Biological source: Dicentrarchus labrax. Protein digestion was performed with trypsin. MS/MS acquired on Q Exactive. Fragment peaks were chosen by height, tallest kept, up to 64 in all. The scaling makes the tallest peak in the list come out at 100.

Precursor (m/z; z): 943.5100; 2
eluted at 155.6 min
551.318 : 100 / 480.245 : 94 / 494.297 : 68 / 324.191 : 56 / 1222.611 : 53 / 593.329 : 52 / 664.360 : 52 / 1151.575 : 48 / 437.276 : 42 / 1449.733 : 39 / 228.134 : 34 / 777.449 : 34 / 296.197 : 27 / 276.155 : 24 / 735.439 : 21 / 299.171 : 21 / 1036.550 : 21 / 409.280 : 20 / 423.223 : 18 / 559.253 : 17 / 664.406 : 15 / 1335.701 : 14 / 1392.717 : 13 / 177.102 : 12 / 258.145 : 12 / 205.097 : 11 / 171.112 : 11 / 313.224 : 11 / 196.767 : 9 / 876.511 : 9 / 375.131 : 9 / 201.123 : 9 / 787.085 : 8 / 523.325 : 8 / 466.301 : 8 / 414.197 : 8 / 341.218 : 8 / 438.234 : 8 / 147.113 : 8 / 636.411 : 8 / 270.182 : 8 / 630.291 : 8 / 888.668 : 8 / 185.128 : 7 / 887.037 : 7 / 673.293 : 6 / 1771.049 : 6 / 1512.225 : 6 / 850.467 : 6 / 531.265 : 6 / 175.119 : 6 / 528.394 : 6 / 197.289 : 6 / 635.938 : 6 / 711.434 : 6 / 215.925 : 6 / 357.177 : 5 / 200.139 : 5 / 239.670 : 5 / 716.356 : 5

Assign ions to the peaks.
y1 +K: 147.113
y2 +E: 276.155
y3 +F: 423.223
y4 +G: 480.245
y5 +L: 593.329
y6 +A: 664.360
y7 +L: 777.449
y8 +V: 876.511
y9 +C(+57.02): 1036.550
y10 +D: 1151.575
y11 +A: 1222.611
y12 +L: 1335.701
y13 +G: 1392.717
y14 +G: 1449.733
b3 +(-17.03)-QLV: 324.191
b4 +L: 437.276
b5 +G: 494.297
b6 +G: 551.318
b7 +L: 664.406
b8 +A: 735.439
b9 +D: 850.467
y2-H2O: 258.145
a3: 296.197
a4: 409.280
a5: 466.301
a6: 523.325
a7: 636.411
LG internal: 171.112
GF-CO internal: 177.102
LA internal: 185.128
GF internal: 205.097
LGG internal: 228.134
VLG internal: 270.182
GGLA internal: 299.171
LGGL internal: 341.218
GLAD internal: 357.177
DC(+57.02)V internal: 375.131

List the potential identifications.
(-17.03)-QLVLGGLADC(+57.02)VLALGFEK
Confidence: 99%

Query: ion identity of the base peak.
Assignment for m/z 551.318: b6, i.e. the first 6 residues (QLVLGG), charge 1+.

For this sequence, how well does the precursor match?
A theoretical m/z of 943.5082 puts the error at +1.9 ppm.